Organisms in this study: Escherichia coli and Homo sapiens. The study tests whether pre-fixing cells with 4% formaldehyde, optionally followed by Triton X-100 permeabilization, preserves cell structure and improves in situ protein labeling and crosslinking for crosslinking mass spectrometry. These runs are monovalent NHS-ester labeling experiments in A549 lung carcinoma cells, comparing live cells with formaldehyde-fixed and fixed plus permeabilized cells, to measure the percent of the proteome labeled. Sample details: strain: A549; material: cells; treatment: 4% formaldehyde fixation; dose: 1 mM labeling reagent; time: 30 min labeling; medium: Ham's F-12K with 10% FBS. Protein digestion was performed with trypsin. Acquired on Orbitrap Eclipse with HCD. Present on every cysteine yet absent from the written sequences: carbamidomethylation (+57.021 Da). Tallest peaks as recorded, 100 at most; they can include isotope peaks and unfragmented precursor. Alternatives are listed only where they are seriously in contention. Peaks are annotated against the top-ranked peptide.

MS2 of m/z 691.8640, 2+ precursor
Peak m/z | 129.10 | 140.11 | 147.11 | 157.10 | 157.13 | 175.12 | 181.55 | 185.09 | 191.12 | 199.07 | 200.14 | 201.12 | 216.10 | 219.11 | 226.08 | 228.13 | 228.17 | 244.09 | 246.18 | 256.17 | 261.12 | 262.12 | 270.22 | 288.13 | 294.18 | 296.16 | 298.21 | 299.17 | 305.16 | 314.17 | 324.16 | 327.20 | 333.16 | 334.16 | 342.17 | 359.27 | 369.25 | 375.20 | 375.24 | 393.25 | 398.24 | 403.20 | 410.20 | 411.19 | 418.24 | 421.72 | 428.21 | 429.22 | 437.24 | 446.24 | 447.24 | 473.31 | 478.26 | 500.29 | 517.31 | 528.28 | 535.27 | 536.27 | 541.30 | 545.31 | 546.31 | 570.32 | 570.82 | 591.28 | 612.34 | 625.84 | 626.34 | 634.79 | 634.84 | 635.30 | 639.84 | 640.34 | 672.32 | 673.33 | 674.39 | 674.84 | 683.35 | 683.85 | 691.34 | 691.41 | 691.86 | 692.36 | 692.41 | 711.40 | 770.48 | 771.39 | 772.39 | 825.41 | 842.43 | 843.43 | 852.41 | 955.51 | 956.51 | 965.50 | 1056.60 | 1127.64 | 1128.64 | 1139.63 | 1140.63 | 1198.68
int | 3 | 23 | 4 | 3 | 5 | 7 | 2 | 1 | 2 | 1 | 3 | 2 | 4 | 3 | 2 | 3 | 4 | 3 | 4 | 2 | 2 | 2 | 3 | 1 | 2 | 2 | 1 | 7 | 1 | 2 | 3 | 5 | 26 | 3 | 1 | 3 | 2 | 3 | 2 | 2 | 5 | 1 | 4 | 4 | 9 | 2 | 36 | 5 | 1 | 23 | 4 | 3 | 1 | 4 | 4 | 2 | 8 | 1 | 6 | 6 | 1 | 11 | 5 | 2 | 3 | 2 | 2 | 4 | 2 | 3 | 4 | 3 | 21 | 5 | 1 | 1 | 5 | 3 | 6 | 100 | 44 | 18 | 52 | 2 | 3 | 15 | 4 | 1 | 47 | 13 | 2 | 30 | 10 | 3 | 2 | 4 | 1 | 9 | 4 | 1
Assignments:
175.12	y1 +R
375.24	y3 +TV
535.27	y4 +C
672.32	y5 +H
771.39	y6 +V
842.43	y7 +A
421.72	y7++
955.51	y8 +I
478.26	y8++
1139.63	y9 +K[+56.0262]
570.32	y9++
634.84	y10++ +E
244.09	b2 +NE
428.21	b3 +K[+56.0262]
541.30	b4 +I
612.34	b5 +A
711.40	b6 +V
825.41	y7-NH3
625.84	y10-H2O++
226.08	b2-H2O
410.20	b3-H2O
411.19	b3-NH3
216.10	a2
683.35	precursor-NH3++
691.86	precursor++
201.12	int(TV)
270.22	int(K[+56.0262]I-CO)
296.16	int(EK[+56.0262]-H2O)
298.21	int(K[+56.0262]I)
314.17	int(EK[+56.0262])
369.25	int(K[+56.0262]IA)
429.22	b3 isotope
536.27	y4 isotope
570.82	y9++ isotope
626.34	y10-H2O++ isotope
673.33	y5 isotope
683.85	precursor-NH3++ isotope
692.36	precursor++ isotope
772.39	y6 isotope
843.43	y7 isotope
956.51	y8 isotope
1140.63	y9 isotope
Candidates, best first:
  NEK[+56.0262]IAVHCTVR (0.90)
Modifications: propionylation on K3
Matched intensity: 48%
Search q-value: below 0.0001
From protein: Large ribosomal subunit protein uL5 (RPL11, P62913)
Neutral mass: 1381.713 Da